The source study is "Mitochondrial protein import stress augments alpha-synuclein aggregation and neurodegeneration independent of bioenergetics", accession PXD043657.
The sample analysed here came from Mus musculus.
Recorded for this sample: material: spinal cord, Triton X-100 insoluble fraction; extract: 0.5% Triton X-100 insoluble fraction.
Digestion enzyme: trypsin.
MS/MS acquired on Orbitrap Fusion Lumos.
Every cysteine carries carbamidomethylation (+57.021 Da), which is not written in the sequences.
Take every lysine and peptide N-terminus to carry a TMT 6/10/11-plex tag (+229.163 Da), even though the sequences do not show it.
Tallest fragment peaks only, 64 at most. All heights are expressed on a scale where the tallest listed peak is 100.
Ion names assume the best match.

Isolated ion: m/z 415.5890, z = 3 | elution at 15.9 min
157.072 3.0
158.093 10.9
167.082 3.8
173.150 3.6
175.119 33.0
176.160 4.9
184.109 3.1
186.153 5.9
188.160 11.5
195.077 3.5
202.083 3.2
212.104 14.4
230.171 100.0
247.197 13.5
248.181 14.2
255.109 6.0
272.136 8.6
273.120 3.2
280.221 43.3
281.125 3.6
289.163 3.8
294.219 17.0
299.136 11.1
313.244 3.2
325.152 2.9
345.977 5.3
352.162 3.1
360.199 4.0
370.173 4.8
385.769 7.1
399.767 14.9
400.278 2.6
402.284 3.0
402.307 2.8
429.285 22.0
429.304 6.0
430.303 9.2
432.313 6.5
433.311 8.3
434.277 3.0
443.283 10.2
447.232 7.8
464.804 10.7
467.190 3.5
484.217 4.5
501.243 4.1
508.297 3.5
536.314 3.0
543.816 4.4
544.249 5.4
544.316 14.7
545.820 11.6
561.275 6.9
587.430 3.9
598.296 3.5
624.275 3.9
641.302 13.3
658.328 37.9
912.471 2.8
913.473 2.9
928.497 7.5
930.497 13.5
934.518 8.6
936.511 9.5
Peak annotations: 175.119 [y1 +R], 289.163 [y2 +N], 360.199 [y3 +A], 447.232 [y4 +S], 561.275 [y5 +N], 658.328 [y6 +P], 587.430 [b1 +K], 294.219 [b1²⁺], 399.767 [b3²⁺ +PN], 443.283 [b4²⁺ +S], 158.093 [y1-NH3], 272.136 [y2-NH3], 544.249 [y5-NH3], 641.302 [y6-NH3], 434.277 [b4-H2O²⁺], 255.109 [internal-NSA-H2O], 273.120 [internal-NSA], 281.125 [internal-PNS-H2O], 299.136 [internal-PNS], 370.173 [internal-PNSA], 484.217 [internal-PNSAN], 230.171 [cleaved tag]
Sequences that fit:
- KPNSANR | 99%
Mods: only the fixed ones; Chemical formula: C47[13C]8H95N15[15N]2O15; Calculated monoisotopic mass: 1243.7403 Da; Explained intensity: 50%; Backbone bonds with an ion: 6 of 6; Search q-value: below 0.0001; Observed mass: 1243.745 Da; Residues whose order the peaks leave open: none